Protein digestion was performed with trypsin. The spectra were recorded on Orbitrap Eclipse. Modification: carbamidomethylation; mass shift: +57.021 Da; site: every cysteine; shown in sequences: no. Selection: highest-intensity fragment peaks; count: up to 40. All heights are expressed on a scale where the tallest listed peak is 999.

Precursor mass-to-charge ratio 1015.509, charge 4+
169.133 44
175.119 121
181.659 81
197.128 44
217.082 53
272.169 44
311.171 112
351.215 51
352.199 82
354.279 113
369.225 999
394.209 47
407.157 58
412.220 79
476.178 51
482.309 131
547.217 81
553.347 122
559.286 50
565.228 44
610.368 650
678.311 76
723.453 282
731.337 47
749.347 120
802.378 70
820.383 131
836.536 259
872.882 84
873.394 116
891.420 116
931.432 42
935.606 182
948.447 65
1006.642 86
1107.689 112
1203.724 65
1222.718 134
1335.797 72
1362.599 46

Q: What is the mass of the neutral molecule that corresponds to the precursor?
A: 4058.007 Da, which is the difference m/z − 1.00728 multiplied by 4.

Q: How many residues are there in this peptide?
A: Its length is 38 residues.

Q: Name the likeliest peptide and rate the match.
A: DTW[Trp->Kynurenin]SALAAAGLDSVPVNTFSYYDQM[Oxidation]LDTAVLLGALPPR
ID confidence: probable

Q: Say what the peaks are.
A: 169.133 int(VP-28), 175.119 y1, 197.128 int(VP), 217.082 b2, 272.169 y2, 311.171 int(PVN), 351.215 y3-18, 352.199 y3-17, 369.225 y3, 407.157 b3, 412.220 int(PVNT), 476.178 b4-18, 482.309 y4, 547.217 b5-18, 553.347 y5, 559.286 int(PVNTF), 565.228 b5, 610.368 y6, 678.311 b6, 723.453 y7, 731.337 b7-18, 749.347 b7, 802.378 b8-18, 820.383 b8, 836.536 y8, 891.420 b9, 935.606 y9, 948.447 b10, 1006.642 y10, 1107.689 y11, 1222.718 y12, 1335.797 y13

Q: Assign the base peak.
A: The ion y3 accounts for m/z 369.225: the last 3 residues (PPR), charge 1+.